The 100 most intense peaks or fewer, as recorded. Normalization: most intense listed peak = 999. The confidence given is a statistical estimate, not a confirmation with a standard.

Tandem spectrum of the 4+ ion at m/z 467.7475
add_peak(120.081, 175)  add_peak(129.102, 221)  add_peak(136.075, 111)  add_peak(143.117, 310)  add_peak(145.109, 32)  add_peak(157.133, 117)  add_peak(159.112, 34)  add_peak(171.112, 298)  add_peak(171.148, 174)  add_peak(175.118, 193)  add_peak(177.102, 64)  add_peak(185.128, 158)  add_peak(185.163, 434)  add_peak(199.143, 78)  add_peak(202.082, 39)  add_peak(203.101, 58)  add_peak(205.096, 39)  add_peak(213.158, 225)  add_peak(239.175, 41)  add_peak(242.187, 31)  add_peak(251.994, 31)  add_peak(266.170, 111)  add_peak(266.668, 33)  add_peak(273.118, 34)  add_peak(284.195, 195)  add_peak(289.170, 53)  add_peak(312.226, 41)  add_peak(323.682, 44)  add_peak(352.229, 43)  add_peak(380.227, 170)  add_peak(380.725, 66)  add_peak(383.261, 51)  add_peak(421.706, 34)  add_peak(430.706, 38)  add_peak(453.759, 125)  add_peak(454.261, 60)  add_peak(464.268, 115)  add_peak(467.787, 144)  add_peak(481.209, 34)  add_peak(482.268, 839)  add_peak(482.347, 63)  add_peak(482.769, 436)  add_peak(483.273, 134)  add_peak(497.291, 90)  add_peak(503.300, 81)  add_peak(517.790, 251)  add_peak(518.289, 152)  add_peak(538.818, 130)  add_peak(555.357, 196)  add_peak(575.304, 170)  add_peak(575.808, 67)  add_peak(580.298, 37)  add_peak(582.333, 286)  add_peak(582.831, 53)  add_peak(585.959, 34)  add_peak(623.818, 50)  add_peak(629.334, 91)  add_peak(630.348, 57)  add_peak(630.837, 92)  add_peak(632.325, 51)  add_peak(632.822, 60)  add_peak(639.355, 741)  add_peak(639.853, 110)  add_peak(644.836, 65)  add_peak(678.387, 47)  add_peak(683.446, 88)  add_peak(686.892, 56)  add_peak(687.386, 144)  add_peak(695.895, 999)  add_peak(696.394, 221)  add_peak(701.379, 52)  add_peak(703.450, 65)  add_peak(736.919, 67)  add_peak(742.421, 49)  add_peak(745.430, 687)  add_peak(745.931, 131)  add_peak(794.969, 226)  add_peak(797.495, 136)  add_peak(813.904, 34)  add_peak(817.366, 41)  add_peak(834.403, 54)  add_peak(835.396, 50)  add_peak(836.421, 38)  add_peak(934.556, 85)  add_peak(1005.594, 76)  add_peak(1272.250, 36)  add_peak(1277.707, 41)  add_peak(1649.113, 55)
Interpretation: LKEYANDAGFLDSIRR
Probability correct: 99%
Error: +1.1 ppm
Bonds covered: 10 of 15
Organism: Caenorhabditis elegans
Order not shown by the fragments: L1-K2, E3-A5, S13-R15
Ions assigned:
482.268,y8(2+)
482.769,y8(2+) 13C
517.790,y9(2+)
175.118,y1
120.081,Imm-F
380.227,y6(2+)
575.304,y10(2+)
518.289,y9(2+) 13C
483.273,y8(2+) 13C2
453.759,y7(2+)
136.075,Imm-Y
266.170,y4(2+)
629.334,y5-NH3
575.808,y10(2+) 13C
380.725,y6(2+) 13C
454.261,y7(2+) 13C
632.822,y11(2+) 13C
834.403,b7
632.325,y11(2+)
623.818,y11-NH3(2+)
742.421,y6-NH3
323.682,y5(2+)
817.366,b7-NH3
813.904,y14(2+)
242.187,b2

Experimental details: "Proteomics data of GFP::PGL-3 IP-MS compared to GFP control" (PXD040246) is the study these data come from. The sample originates from Caenorhabditis elegans. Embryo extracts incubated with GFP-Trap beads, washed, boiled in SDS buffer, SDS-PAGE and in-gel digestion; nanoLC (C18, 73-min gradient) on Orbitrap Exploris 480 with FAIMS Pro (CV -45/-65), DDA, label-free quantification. Experimental condition: material: embryos; treatment: heat stress (26 °C); extract: GFP-Trap immunoprecipitation. The peptides come from proteins digested with trypsin. The fragmentation method was HCD, and the measurements were made on Orbitrap Exploris 480.